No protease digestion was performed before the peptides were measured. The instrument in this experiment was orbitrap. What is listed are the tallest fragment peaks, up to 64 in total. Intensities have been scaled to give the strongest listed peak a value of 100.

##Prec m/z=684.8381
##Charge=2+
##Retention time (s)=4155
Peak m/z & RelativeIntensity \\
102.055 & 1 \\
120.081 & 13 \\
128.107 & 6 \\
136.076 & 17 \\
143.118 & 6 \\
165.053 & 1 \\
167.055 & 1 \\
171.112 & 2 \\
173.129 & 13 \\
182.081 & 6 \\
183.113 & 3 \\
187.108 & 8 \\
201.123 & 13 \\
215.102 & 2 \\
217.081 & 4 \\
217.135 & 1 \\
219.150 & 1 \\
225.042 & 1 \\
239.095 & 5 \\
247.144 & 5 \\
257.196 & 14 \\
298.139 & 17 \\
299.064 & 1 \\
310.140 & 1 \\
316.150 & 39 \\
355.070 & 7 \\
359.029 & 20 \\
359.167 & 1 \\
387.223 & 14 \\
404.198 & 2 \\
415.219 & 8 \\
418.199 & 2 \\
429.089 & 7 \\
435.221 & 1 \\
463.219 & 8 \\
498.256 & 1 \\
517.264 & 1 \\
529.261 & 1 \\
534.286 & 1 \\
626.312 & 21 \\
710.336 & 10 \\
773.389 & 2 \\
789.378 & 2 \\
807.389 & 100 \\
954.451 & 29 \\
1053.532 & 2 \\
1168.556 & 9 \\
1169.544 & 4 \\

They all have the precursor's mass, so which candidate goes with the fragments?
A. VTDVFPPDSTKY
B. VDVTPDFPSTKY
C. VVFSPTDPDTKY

Best fit: A
Matched ions (b and y): 11 for A, 5 for B and 1 for C.

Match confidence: 0.99
What each peak is:
y1 +Y: 182.081
y4 +STK: 498.256
y6 +PD: 710.336
y7 +P: 807.389
y7(2+): 404.198
y8 +F: 954.451
y9 +V: 1053.532
y10 +D: 1168.556
b2 +VT: 201.123
b3 +D: 316.150
b4 +V: 415.219
y7-18: 789.378
b2-18: 183.113
b3-18: 298.139
a2: 173.129
a4: 387.223
internal DV-28: 187.108
internal DV: 215.102
internal TD: 217.081
internal VF-28: 219.150
internal VF: 247.144
internal PPD: 310.140
internal TDVF: 463.219
internal PDSTK: 529.261
internal PPDSTK: 626.312
immonium F: 120.081
immonium Y: 136.076